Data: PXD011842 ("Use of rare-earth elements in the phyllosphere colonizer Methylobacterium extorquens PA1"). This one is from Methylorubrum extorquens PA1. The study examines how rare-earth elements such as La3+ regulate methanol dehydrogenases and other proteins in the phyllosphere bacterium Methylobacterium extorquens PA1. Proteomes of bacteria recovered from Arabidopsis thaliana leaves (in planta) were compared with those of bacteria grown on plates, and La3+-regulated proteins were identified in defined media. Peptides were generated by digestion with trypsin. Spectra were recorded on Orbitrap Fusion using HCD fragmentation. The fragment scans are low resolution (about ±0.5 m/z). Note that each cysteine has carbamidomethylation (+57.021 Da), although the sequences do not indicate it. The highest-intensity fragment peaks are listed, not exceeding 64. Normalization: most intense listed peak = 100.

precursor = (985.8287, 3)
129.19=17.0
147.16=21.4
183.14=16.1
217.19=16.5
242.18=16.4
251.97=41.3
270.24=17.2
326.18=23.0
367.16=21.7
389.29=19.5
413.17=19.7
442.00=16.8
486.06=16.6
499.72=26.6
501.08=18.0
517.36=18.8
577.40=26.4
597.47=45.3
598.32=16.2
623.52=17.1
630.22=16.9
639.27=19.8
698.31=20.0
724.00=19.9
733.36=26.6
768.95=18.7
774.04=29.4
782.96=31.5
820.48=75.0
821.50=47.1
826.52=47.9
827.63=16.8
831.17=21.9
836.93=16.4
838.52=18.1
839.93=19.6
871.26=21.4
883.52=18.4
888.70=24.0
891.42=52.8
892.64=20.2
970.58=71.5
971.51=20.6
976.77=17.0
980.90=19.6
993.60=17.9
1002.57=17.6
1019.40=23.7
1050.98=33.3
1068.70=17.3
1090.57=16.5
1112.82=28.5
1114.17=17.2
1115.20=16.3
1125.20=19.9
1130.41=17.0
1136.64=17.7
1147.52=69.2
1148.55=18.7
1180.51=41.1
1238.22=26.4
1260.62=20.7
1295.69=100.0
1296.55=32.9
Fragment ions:
- y1-H2O, 129.19
- y1, 147.16
- y6++, 367.16
- y3, 389.29
- b3, 413.17
- b9++, 486.06
- y4, 517.36
- b5, 597.47
- b5 isotope, 598.32
- b6, 698.31
- y6, 733.36
- y7, 820.48
- y7 isotope, 821.50
- b7, 826.52
- b7 isotope, 827.63
- y16++, 831.17
- b8, 883.52
- y17++, 888.70
- y8, 891.42
- b9, 970.58
- b9 isotope, 971.51
- y19++, 993.60
- y9-NH3, 1002.57
- y9, 1019.40
- b21++, 1068.70
- y10, 1090.57
- y11, 1147.52
- y11 isotope, 1148.55
- b11 or y23++, 1180.51
- y12, 1260.62
- b12, 1295.69
- b12 isotope, 1296.55
Interpretation: (fo)-RVEAITQGSPLDPATMIGAQASSEQLEK
Certainty: likely, 70%
Next best: something else, unlikely, 30%
Measured neutral mass: 2954.464 Da